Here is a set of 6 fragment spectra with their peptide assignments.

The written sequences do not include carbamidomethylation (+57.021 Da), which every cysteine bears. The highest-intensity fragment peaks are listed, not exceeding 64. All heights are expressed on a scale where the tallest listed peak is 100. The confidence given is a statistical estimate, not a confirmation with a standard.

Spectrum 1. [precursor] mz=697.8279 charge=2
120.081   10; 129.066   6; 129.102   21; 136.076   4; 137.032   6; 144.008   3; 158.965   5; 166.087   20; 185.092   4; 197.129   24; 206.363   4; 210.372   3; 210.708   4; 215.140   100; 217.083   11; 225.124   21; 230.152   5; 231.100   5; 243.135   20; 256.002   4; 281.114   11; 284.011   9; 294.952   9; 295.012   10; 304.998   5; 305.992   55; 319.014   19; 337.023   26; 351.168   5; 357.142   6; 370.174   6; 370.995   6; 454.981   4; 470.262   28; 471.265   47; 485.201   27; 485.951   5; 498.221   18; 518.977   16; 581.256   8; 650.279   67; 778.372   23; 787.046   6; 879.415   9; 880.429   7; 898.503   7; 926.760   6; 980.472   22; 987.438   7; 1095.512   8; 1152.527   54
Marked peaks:
y1	166.087
y2	281.114
y6	650.279
y7	778.372
y9	980.472
y11	1152.527
b2	243.135
b2-H2O	225.124
b5-H2O	498.221
a2	215.140
int(DT)	217.083
int(TK)	230.152
int(PGNT)	370.174
int(PGNTD)	485.201
imm. F	120.081
What it could be:
1) EIGDTTKPGNTDF [0.99]
Theoretical neutral mass: 1393.6361 Da | Protein match: Signal-regulatory protein delta (SIRPD, Q9H106) | Order not fixed by the main ion series: E1-I2, G3-D4, P8-T11

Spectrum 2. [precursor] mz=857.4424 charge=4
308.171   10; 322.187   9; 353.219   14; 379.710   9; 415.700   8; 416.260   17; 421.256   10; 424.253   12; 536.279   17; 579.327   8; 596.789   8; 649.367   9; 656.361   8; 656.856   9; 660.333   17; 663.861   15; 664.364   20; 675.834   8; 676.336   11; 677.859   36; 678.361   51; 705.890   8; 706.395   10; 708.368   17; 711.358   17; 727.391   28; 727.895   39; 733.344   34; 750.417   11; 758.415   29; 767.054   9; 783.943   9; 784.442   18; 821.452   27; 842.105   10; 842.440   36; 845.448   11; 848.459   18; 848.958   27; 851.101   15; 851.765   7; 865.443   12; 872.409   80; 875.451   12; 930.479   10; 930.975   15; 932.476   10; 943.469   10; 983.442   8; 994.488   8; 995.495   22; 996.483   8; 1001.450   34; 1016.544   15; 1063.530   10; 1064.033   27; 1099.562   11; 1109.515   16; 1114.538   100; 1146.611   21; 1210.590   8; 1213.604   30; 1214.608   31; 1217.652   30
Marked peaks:
y3	416.260
y5	660.333
y7	872.409
y8	1001.450
y9	1114.538
y10	1213.604
y11²⁺	675.834
y12²⁺	711.358
y16²⁺	930.479
y18²⁺	1063.530
y22³⁺	842.105
y8-H2O	983.442
int(AHV)	308.171
int(AHVL)	421.256
y11²⁺ M+1	676.336
y16²⁺ M+1	930.975
y10 M+1	1214.608
What it could be:
1) DAGRYSPRLLTAHELPLDAHVLEPDEDLQR [0.90]
Theoretical neutral mass: 3425.7328 Da | Protein match: Splicing factor Cactin (CACTIN, Q8WUQ7) | Order not fixed by the main ion series: D1-R8, L9-A12, H13-E14, L15-D18, P24-D25, E26-D27, L28-R30

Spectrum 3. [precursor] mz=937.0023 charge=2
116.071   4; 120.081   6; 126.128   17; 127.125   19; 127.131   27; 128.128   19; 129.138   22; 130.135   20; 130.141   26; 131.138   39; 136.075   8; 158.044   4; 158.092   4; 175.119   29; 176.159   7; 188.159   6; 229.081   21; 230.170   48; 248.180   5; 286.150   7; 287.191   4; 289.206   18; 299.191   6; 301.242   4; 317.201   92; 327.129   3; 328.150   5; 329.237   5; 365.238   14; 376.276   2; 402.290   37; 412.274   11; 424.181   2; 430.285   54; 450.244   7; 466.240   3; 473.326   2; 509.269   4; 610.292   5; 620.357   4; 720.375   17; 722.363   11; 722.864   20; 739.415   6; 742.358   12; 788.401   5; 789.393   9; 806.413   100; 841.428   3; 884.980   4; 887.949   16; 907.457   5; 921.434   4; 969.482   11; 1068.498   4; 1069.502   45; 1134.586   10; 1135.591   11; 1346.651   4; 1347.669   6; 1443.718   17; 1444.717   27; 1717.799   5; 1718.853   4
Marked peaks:
y1	175.119
y3	450.244
y7	907.457
y9	1134.586
y12	1443.718
y12²⁺	722.363
y1-NH3	158.092
y2-NH3	286.150
b15-NH3²⁺	841.428
imm. F	120.081
y9 M+1	1135.591
y12 M+1	1444.717
What it could be:
1) TKSIPPDNLSIQEFQR [0.90]
Theoretical neutral mass: 1871.9741 Da | Protein match: Protein MON2 homolog (MON2, Q7Z3U7) | Order not fixed by the main ion series: T1-I4, P5-D7, N8-L9, S10-E13, F14-Q15

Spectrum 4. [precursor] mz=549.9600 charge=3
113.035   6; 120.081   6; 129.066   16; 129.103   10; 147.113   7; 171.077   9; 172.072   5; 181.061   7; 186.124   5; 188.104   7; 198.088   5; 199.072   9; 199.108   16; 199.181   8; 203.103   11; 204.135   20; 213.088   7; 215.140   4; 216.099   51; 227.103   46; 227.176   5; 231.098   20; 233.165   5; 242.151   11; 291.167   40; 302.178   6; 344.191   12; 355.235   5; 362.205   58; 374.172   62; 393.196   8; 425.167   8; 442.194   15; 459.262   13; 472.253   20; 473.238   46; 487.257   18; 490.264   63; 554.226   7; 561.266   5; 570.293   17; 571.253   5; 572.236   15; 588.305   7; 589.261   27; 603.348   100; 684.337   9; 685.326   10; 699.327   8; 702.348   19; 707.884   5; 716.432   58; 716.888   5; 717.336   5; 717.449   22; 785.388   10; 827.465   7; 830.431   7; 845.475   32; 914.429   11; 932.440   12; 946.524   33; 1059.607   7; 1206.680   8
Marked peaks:
y1	147.113
y2	204.135
y3	291.167
y4	362.205
y5	490.264
y6	603.348
y6²⁺	302.178
y7	716.432
y8	845.475
y9	946.524
y10	1059.607
y11	1206.680
y13²⁺	716.888
b2	216.099
b4	442.194
b5	589.261
b6	702.348
b8	932.440
y1-H2O	129.103
y2-H2O	186.124
y4-H2O	344.191
y5-H2O	472.253
y5-NH3	473.238
y8-H2O	827.465
y13-H2O²⁺	707.884
b2-H2O	198.088
b2-NH3	199.072
b4-NH3	425.167
b5-H2O	571.253
b5-NH3	572.236
b6-H2O	684.337
b6-NH3	685.326
b7-H2O	785.388
b8-H2O	914.429
a2	188.104
a5	561.266
int(PE-CO)	199.108
int(LL-CO)	199.181
int(TE-CO)	203.103
int(TE-H2O)	213.088
int(IT)	215.140
int(PE)	227.103
int(LL)	227.176
int(TE)	231.098
int(LQ)	242.151
int(LLQ)	355.235
int(PEF)	374.172
int(PEFI)	487.257
int(PEFIT)	588.305
imm. F	120.081
What it could be:
1) TNPEFITELLQASGK [0.99]
Theoretical neutral mass: 1646.8516 Da | Protein match: S-adenosylmethionine sensor upstream of mTORC1 (SAMTOR, Q1RMZ1) | Order not fixed by the main ion series: T1-N2, P3-E4

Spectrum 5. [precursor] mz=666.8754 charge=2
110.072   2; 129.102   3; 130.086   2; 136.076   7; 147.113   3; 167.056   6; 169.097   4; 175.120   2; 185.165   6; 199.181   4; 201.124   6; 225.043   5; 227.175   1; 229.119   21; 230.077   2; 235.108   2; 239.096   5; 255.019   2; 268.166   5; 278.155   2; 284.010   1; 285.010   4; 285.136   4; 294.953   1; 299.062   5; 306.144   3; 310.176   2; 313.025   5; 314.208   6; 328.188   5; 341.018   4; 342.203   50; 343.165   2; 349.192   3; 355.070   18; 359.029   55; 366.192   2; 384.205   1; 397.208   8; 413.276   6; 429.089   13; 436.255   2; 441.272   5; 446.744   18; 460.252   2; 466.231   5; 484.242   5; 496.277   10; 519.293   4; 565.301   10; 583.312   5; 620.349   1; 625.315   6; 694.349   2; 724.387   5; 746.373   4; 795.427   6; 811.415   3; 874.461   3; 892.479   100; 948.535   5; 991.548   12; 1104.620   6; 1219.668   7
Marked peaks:
y1	147.113
y2	310.176
y4	496.277
y5	625.315
y6	724.387
y7	795.427
y8	892.479
y8²⁺	446.744
y9	991.548
y10	1104.620
y11	1219.668
b2	229.119
b3	342.203
b4	441.272
y1-H2O	129.102
y1-NH3	130.086
y8-H2O	874.461
a2	201.124
a3	314.208
a4	413.276
int(PA)	169.097
int(VPA)	268.166
int(DIV)	328.188
int(PAVE)	397.208
int(PAVES)	484.242
int(PAVESV)	583.312
imm. Y	136.076
What it could be:
1) IDIVPAVESVYK [0.98]
Theoretical neutral mass: 1331.7337 Da | Protein match: S-adenosylmethionine sensor upstream of mTORC1 (SAMTOR, Q1RMZ1) | Order not fixed by the main ion series: S9-V10

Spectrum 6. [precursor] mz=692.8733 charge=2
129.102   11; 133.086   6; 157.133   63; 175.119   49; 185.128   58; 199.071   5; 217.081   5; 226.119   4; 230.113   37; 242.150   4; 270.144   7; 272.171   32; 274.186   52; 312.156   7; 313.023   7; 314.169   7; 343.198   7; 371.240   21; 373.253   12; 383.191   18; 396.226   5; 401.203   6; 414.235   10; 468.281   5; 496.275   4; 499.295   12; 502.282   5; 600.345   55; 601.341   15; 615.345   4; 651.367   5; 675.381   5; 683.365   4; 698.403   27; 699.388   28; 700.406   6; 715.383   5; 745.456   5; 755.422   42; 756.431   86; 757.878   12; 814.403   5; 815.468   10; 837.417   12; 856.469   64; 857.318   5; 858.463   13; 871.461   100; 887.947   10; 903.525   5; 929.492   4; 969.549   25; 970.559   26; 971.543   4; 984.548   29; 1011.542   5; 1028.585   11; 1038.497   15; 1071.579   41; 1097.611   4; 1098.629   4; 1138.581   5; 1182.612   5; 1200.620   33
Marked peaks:
y1	175.119
y2	272.171
y4	499.295
y5	600.345
y7	756.431
y8	871.461
y9	984.548
y10	1071.579
y11	1200.620
b2	185.128
b3	314.169
b4	401.203
y11-H2O	1182.612
b4-H2O	383.191
b5-H2O	496.275
a2	157.133
int(ES-H2O)	199.071
int(ES)	217.081
What it could be:
1) AIESLDGVTNLPR [0.99]
Theoretical neutral mass: 1383.7358 Da | Protein match: Geranylgeranyl transferase type-2 subunit alpha (RABGGTA, Q92696) | Order not fixed by the main ion series: A1-I2, G7-V8, N10-L11

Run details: Derived from Homo sapiens. The method of fragmentation was HCD.